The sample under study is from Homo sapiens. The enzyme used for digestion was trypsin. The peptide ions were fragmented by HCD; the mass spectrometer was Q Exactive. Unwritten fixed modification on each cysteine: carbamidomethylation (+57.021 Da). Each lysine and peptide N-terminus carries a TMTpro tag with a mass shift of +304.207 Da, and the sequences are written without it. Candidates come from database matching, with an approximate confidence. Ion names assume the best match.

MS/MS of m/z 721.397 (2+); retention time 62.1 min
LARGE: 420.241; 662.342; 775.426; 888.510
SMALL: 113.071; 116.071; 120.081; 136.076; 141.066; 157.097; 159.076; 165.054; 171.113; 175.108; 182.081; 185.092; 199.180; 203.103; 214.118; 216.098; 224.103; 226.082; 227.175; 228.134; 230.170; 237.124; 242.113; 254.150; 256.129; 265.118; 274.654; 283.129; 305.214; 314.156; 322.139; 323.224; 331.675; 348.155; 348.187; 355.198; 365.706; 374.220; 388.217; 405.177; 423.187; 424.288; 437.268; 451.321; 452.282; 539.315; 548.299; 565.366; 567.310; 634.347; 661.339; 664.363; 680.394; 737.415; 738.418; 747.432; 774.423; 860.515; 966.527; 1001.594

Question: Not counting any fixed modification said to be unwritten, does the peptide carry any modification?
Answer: The answer is no.

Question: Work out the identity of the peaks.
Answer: [(182.08, "y1"), (283.13, "y2"), (420.24, "b1"), (548.30, "b2"), (662.34, "b3"), (775.43, "b4"), (888.51, "b5"), (1001.59, "b6"), (265.12, "y2-H2O"), (423.19, "y4-H2O"), (634.35, "a3"), (747.43, "a4"), (860.52, "a5"), (141.07, "int(GT-H2O)"), (159.08, "int(GT)"), (171.11, "int(LG)"), (175.11, "int(TT-CO)"), (185.09, "int(TT-H2O)"), (199.18, "int(IL-CO)"), (203.10, "int(TT)"), (227.18, "int(IL)"), (228.13, "int(NI)"), (136.08, "immonium Y"), (305.21, "cleaved tag")]

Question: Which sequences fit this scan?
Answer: DQNILLGTTY (very strong)

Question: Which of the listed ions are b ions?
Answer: b1, b2, b3, b4, b5 and b6.

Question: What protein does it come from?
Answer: DNA-dependent protein kinase catalytic subunit (PRKDC, P78527), residues 3325 to 3334.

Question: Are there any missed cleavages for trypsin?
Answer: No.

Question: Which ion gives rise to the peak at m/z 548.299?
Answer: Identity of m/z 548.299: b2 - the first 2 residues (DQ), charge 1+.